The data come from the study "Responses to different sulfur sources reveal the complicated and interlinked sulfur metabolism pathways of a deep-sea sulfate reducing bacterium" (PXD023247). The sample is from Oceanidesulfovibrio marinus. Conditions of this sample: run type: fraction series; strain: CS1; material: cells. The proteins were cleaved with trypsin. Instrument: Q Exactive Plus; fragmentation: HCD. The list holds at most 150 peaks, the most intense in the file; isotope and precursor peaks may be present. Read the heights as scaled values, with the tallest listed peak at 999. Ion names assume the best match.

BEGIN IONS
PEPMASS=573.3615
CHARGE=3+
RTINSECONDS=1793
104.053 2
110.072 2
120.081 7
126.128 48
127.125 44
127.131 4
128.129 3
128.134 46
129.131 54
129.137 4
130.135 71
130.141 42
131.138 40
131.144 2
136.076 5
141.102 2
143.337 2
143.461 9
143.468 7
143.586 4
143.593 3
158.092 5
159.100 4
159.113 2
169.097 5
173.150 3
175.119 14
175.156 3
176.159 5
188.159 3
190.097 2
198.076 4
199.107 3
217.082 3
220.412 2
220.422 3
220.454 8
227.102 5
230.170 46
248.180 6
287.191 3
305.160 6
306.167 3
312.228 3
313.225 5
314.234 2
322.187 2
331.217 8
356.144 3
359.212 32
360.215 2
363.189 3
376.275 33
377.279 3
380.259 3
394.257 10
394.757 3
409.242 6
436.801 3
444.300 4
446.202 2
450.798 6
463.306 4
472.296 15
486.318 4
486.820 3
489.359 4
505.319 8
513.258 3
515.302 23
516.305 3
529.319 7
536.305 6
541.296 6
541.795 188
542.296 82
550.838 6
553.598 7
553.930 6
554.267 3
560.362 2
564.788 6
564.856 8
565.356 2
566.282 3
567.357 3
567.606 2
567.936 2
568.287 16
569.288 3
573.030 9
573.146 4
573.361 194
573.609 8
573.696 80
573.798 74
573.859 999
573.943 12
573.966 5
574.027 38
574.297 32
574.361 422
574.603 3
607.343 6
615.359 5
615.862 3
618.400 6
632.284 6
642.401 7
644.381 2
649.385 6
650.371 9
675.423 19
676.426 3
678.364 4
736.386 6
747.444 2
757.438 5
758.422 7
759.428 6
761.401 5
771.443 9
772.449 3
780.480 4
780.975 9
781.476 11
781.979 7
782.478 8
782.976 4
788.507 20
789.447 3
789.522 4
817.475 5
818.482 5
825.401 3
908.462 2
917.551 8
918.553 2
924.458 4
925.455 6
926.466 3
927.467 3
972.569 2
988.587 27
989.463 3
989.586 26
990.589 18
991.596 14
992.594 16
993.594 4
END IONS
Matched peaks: [(376.28, "y1 +K[TMT6plex]"), (489.36, "y2 +I"), (618.40, "y3 +E"), (747.44, "y4 +E"), (394.26, "b3++ +[TMT6plex]-K[TMT6plex]AE"), (450.80, "b4++ +L"), (486.32, "b5++ +A"), (550.84, "b6++ +E"), (615.36, "b7++ +E"), (567.36, "prec-H2O+++"), (573.36, "prec+++"), (230.17, "tag ion"), (126.13, "tag reporter"), (127.13, "tag reporter"), (127.13, "tag reporter"), (128.13, "tag reporter"), (128.13, "tag reporter"), (129.13, "tag reporter"), (129.14, "tag reporter"), (130.14, "tag reporter"), (130.14, "tag reporter"), (131.14, "tag reporter"), (131.14, "tag reporter"), (377.28, "y1 isotope"), (394.76, "b3++ isotope"), (486.82, "b5++ isotope"), (573.70, "prec+++ isotope"), (615.86, "b7++ isotope")]
Best candidate: [TMT6plex]-K[TMT6plex]AELAEEIK[TMT6plex]
Certainty: 0.90
Molecular formula: C69[13C]12H139N14[15N]3O22
Precursor error: +1.9 ppm
Share of listed intensity explained: 23%
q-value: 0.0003
From protein: inorganic diphosphatase (DQK91_20870, A0A6M4XCM7)
Location: 229-237
Neutral mass: 1717.063 Da
Further peaks fit a co-eluting peptide: [TMT6plex]-GLDYM[Oxidation]FR [z=2] - y1 175.12, y2 322.19, b3 515.30, y4 632.28, b4 678.36, b5 825.40